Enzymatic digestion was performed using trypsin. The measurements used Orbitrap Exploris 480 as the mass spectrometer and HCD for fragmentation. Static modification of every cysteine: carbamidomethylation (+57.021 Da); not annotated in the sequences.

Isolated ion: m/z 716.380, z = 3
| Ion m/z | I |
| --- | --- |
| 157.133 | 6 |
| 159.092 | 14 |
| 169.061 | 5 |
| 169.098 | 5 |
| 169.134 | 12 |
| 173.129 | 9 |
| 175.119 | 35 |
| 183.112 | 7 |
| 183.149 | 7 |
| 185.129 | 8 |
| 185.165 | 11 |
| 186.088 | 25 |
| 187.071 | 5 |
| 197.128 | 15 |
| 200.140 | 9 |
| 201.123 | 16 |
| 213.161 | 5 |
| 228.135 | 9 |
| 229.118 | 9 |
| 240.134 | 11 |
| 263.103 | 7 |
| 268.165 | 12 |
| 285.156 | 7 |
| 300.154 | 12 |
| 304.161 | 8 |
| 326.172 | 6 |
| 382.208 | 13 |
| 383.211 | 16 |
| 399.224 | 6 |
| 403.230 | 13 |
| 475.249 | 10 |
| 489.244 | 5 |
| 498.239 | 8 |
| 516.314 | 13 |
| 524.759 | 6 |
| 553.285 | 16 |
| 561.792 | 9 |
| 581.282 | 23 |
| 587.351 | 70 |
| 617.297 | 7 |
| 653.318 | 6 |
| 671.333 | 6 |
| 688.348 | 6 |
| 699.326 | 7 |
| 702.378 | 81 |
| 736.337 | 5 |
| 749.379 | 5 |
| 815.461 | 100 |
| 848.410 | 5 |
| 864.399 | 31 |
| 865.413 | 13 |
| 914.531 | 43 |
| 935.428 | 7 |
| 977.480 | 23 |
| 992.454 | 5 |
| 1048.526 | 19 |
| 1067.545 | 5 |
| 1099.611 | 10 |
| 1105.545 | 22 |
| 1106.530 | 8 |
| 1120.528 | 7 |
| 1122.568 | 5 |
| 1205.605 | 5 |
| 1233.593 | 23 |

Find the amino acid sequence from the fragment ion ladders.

Precursor m/z = 716.380, charge = 3+, neutral mass = 2146.118 Da.

For the y series, read from the C-terminus and start from water plus a proton (19.018):
y1 175.119: +156.101 = R
y2 304.161: +129.042 = E
y3 403.230: +99.069 = V
y4 516.314: +113.084 = L/I
y5 587.351: +71.037 = A
y6 702.378: +115.027 = D
y7 815.461: +113.083 = L/I
y8 914.531: +99.070 = V
y10 1099.611: +185.080 = possibly A + N, or G + Q (order not shown)
What is left from the last y ion to MH+: 1047.51 = an open gap

Stepping through the b ions from the N-terminus, beginning from a proton (1.007):
b2 201.123: +200.116 = possibly L/I + S, or T + V (order not shown)
b? 581.282: +380.159 = an open gap
b? 749.379: +168.097 = possibly A + P (order not shown)
b? 864.399: +115.020 = D
b? 977.480: +113.081 = L/I
b? 1048.526: +71.046 = A
b? 1105.545: +57.019 = G
b? 1233.593: +128.048 = Q

Combined: <200.116><380.159><168.097>DLAGQVLDALVER. These steps give only the mass of each gap. Any L could be I.

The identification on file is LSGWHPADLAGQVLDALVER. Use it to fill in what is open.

LS accounts for the 200.116 gap (calc. 200.116).
GWH accounts for the 380.159 gap (calc. 380.160).
PA accounts for the 168.097 gap (calc. 168.090).
Peptide mass: 2146.117 Da (calculated).

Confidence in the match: firm
Explained peaks:
| m/z | ion |
|---|---|
| 815.46 | y7 |
| 702.38 | y6 |
| 587.35 | y5 |
| 914.53 | y8 |
| 175.12 | y1 |
| 864.40 | b8 |
| 186.09 | internal GQ |
| 1233.59 | b12 |
| 581.28 | b5 |
| 977.48 | b9 |
| 1105.55 | b11 |
| 1048.53 | b10 |
| 201.12 | b2 |
| 553.29 | a5 |
| 159.09 | Imm-W |
| 516.31 | y4 |
| 403.23 | y3 |
| 300.15 | internal ADL |
| 185.17 | internal VL-CO |
| 240.13 | b3-H2O |
| 1099.61 | y10 |
| 200.14 | internal QV-CO |
| 229.12 | internal DL |
| 228.14 | internal QV |
| 173.13 | a2 |
| 304.16 | y2 |
| 185.13 | internal LA |
| 285.16 | internal GQV |
| 183.11 | b2-H2O |
| 617.30 | b12++ |
| 157.13 | internal LA-CO |
| 399.22 | internal VLDA |
| 524.76 | b10++ |
| 1205.61 | a12 |
| 169.10 | internal PA |
| 213.16 | internal VL |
| 187.07 | internal AD |
| 749.38 | b7 |
| 489.24 | b9++ |